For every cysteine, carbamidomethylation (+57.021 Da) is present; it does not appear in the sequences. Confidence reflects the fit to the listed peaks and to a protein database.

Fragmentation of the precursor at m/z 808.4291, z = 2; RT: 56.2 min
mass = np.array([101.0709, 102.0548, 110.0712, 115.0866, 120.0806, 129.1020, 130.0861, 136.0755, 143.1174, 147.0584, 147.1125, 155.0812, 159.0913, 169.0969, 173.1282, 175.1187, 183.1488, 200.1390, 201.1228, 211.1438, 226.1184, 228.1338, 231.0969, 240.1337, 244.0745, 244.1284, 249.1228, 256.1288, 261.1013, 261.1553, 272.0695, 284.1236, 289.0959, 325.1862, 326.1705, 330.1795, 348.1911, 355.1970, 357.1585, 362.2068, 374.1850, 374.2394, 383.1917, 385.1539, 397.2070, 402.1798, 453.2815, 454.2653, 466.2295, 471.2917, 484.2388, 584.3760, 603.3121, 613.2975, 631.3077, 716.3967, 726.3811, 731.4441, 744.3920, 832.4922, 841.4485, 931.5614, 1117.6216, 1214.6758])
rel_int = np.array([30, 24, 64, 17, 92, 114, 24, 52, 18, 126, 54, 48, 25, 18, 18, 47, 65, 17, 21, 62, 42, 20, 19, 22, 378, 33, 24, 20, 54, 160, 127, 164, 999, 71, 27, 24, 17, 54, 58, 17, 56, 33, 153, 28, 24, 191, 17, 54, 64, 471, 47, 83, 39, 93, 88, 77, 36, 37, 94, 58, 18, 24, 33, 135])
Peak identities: 102.0548 = immonium E | 120.0806 = immonium F | 129.1020 = y1-H2O | 130.0861 = y1-NH3 | 147.0584 = a1 | 147.1125 = y1 | 155.0812 = internal PG | 173.1282 = internal VT-CO | 183.1488 = internal LP-CO | 200.1390 = internal NL-CO | 201.1228 = internal VT | 211.1438 = internal LP | 228.1338 = internal NL | 244.1284 = y2-NH3 | 249.1228 = internal TF | 261.1013 = a2 | 261.1553 = y2 | 272.0695 = b2-NH3 | 284.1236 = internal PGE | 289.0959 = b2 | 325.1862 = internal NLP | 330.1795 = internal VTF-H2O | 348.1911 = internal VTF | 362.2068 = internal TFL | 374.1850 = a3 | 374.2394 = y3 | 383.1917 = internal PGEV | 385.1539 = b3-NH3 | 397.2070 = internal LPGE | 402.1798 = b3 | 453.2815 = y4-H2O | 454.2653 = y4-NH3 | 471.2917 = y4 | 484.2388 = internal PGEVT | 584.3760 = y5 | 631.3077 = internal PGEVTF | 731.4441 = y6 | 832.4922 = y7 | 931.5614 = y8 | 1117.6216 = y10 | 1214.6758 = y11
Possible peptides: {"(carb)-MNLPGEVTFLPLNK": "99%"}
Modified residues: carbamylation on the N-terminus
Molecular formula: C73H118N18O21S
Monoisotopic mass: 1614.8440 Da
Precursor error: -0.2 ppm
Explained intensity: 75%
Measured neutral mass: 1614.844 Da

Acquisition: Species sampled: Homo sapiens. Conditions of this sample: clinical group: histologically normal; time: fetal; material: brain; extract: SDS-PAGE gel protein fractionation; method: gel fractionation, LTQ Orbitrap Velos; fraction: 07. Enzymatic digestion was performed using trypsin. Fragmentation was carried out by HCD.